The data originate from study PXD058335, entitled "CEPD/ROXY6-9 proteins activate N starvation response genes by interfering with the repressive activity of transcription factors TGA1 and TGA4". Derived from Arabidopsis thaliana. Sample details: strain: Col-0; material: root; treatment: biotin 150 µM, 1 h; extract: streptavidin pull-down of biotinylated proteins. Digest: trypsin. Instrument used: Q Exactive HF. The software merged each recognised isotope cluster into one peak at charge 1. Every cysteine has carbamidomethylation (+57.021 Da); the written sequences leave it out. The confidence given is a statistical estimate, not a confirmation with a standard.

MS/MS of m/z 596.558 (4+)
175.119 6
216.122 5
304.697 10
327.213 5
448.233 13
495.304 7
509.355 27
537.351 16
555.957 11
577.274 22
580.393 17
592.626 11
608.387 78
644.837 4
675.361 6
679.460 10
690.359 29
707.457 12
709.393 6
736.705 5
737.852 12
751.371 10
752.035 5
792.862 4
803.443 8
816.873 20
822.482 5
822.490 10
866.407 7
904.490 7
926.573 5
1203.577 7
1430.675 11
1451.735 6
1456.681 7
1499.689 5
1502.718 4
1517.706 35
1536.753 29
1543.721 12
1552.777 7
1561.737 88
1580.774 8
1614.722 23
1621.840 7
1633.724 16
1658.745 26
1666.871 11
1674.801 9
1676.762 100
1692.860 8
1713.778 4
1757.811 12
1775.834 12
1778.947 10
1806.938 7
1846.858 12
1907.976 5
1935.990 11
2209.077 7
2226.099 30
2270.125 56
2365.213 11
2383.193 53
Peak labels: no assignments
Shortlist: no confident match